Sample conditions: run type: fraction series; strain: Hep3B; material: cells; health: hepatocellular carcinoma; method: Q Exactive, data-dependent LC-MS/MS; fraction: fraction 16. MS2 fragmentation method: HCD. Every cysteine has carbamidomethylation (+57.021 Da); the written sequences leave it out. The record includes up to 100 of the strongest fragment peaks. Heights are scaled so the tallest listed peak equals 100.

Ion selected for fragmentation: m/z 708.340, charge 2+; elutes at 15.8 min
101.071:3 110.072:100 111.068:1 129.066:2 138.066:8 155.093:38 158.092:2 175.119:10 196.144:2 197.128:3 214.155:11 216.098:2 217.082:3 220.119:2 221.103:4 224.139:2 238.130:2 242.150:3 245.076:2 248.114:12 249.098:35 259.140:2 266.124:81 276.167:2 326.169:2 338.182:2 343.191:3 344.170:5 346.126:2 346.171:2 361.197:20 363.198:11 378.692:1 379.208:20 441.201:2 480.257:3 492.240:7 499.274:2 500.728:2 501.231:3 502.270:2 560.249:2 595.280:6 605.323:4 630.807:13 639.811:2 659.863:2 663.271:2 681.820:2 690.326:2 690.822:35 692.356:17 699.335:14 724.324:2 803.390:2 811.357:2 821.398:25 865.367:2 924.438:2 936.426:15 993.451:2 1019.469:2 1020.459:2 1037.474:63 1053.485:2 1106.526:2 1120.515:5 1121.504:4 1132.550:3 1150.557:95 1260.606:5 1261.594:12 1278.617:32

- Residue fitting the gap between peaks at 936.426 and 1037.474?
  The two peaks differ by 101.048; this matches threonine (T), residue mass 101.048.

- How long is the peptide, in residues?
  Number of residues: 12.

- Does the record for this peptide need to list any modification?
  The answer is no.

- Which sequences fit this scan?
  HQITDESLESTR [secure, 99%]

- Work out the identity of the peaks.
  y1 175.12, y2 276.17, y3 363.20, y4 492.24, y5 605.32, y6 692.36, y7 821.40, y8 936.43, y9 1037.47, y10 1150.56, y11 1278.62, y11(2+) 639.81, b2 266.12, b3 379.21, b4 480.26, b5 595.28, b6 724.32, b7 811.36, b8 924.44, b9 1053.49, y1-17 158.09, y2-17 259.14, y3-17 346.17, y7-18 803.39, y9-18 1019.47, y10-18 1132.55, y11-18 1260.61, y11-17 1261.59, y11-18(2+) 630.81, b2-18 248.11, b2-17 249.10, b3-18 361.20, a2 238.13, p-18(2+) 699.34, int. QI-28 214.16, int. TD 217.08, int. QI 242.15, int. DE 245.08, int. TDE 346.13, Q immonium 101.07, H immonium 110.07